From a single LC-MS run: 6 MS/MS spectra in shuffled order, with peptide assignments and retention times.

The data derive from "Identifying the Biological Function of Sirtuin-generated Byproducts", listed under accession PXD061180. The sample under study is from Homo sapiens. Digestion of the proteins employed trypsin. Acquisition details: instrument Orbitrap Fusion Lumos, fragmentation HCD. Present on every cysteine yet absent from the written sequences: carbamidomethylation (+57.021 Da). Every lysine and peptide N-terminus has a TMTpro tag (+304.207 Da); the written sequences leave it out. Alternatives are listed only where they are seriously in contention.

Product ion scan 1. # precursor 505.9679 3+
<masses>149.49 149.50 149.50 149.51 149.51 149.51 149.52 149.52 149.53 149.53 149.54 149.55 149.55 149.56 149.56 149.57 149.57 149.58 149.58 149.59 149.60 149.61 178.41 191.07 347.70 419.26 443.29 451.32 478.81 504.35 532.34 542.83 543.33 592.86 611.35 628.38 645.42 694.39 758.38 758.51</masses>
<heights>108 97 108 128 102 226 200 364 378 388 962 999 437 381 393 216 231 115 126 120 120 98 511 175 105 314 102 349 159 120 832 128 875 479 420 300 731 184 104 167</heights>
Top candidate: NLLIM(ox)CK, 99%
Matched peaks: 451.32 is y(1); 611.35 is y(2); 758.38 is y(3); 419.26 is b(1); 532.34 is b(2); 645.42 is b(3); 758.51 is b(4); 694.39 is y(3)-CH4SO; 504.35 is a(2)
Recorded at 40.6 min

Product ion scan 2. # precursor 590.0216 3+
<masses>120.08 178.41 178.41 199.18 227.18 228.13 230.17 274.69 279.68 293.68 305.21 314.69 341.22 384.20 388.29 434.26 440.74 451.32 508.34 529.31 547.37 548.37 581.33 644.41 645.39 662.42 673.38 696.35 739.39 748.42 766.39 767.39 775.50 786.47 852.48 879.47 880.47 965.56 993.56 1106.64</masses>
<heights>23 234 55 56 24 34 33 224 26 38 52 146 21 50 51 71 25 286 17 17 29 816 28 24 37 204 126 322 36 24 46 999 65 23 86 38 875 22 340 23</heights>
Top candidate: EFDAILINPK, 99%
Matched peaks: 451.32 is y(1); 548.37 is y(2); 274.69 is y(2)²⁺; 662.42 is y(3); 775.50 is y(4); 434.26 is b(1); 581.33 is b(2); 696.35 is b(3); 767.39 is b(4); 880.47 is b(5); 993.56 is b(6); 1106.64 is b(7); 644.41 is y(3)-H2O; 645.39 is y(3)-NH3; 739.39 is a(4); 852.48 is a(5); 965.56 is a(6); 199.18 is int. IL-CO; 227.18 is int. IL; 228.13 is int. IN; 341.22 is int. LIN; 120.08 is F immonium; 305.21 is intact tag
Recorded at 76.5 min

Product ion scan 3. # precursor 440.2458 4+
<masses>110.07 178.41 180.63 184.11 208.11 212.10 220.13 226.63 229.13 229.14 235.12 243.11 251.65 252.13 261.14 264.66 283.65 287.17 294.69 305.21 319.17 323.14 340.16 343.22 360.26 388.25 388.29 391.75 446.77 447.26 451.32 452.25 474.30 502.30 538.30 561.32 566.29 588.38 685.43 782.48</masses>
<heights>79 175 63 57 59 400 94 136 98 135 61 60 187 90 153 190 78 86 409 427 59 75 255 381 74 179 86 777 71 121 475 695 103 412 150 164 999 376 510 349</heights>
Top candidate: M(ox)NAPNQPPHK, 99%
Matched peaks: 451.32 is y(1); 588.38 is y(2); 294.69 is y(2)²⁺; 685.43 is y(3); 343.22 is y(3)²⁺; 782.48 is y(4); 391.75 is y(4)²⁺; 561.32 is y(7)²⁺; 452.25 is b(1); 566.29 is b(2); 447.26 is y(5)-NH3²⁺; 502.30 is b(2)-CH4SO; 538.30 is a(2); 184.11 is int. PN-CO; 212.10 is int. PN; 235.12 is int. PH; 243.11 is int. NQ; 340.16 is int. PNQ; 110.07 is H immonium; 305.21 is intact tag
Recorded at 9.9 min

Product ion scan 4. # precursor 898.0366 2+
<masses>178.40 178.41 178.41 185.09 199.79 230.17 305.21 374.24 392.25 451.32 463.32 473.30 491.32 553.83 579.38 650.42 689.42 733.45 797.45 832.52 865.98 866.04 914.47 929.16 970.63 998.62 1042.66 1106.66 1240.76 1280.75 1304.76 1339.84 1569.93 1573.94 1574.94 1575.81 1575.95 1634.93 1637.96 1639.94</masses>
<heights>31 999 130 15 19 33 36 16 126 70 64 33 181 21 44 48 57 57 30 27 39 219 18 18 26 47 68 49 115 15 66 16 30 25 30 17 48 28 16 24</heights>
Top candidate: SVPTPLVM(ox)AQK, 99%
Matched peaks: 451.32 is y(1); 579.38 is y(2); 650.42 is y(3); 797.45 is y(4); 1106.66 is y(7); 553.83 is y(7)²⁺; 1304.76 is y(9); 392.25 is b(1); 491.32 is b(2); 689.42 is b(4); 998.62 is b(7); 733.45 is y(4)-CH4SO; 832.52 is y(5)-CH4SO; 1042.66 is y(7)-CH4SO; 1240.76 is y(9)-CH4SO; 473.30 is b(2)-H2O; 1280.75 is b(10)-CH4SO; 463.32 is a(2); 970.63 is a(7); 866.04 is p-CH4SO²⁺; 305.21 is intact tag
Recorded at 41.1 min

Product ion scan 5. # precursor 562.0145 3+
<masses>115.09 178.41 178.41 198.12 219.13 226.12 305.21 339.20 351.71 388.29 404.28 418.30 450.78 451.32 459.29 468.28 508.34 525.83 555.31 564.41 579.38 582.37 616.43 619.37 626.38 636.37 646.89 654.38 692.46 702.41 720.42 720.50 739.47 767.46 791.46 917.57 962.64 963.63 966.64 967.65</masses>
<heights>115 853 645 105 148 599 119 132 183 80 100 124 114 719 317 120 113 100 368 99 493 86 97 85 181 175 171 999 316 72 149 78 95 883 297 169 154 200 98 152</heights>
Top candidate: YSVIPQIQK, 99%
Matched peaks: 451.32 is y(1); 579.38 is y(2); 692.46 is y(3); 917.57 is y(5); 459.29 is y(5)²⁺; 468.28 is b(1); 555.31 is b(2); 654.38 is b(3); 767.46 is b(4); 450.78 is y(5)-NH3²⁺; 636.37 is b(3)-H2O; 626.38 is a(3); 739.47 is a(4); 198.12 is int. PQ-CO; 226.12 is int. PQ; 339.20 is int. IPQ; 305.21 is intact tag
Recorded at 56.8 min

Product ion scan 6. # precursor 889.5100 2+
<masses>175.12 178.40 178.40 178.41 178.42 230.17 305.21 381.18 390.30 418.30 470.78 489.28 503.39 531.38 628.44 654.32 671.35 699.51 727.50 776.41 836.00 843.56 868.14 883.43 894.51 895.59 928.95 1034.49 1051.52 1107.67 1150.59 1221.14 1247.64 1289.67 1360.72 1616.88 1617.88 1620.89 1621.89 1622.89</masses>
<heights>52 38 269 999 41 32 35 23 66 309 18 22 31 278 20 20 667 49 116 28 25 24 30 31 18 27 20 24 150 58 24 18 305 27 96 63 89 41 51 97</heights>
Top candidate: LLPVPAPDPVGQDR, 99%
Matched peaks: 175.12 is y(1); 671.35 is y(6); 883.43 is y(8); 1051.52 is y(10); 1150.59 is y(11); 1247.64 is y(12); 1360.72 is y(13); 418.30 is b(1); 531.38 is b(2); 628.44 is b(3); 727.50 is b(4); 895.59 is b(6); 1107.67 is b(8); 654.32 is y(6)-NH3; 1034.49 is y(10)-NH3; 390.30 is a(1); 503.39 is a(2); 699.51 is a(4); 381.18 is int. PAPD; 305.21 is intact tag
Recorded at 70.8 min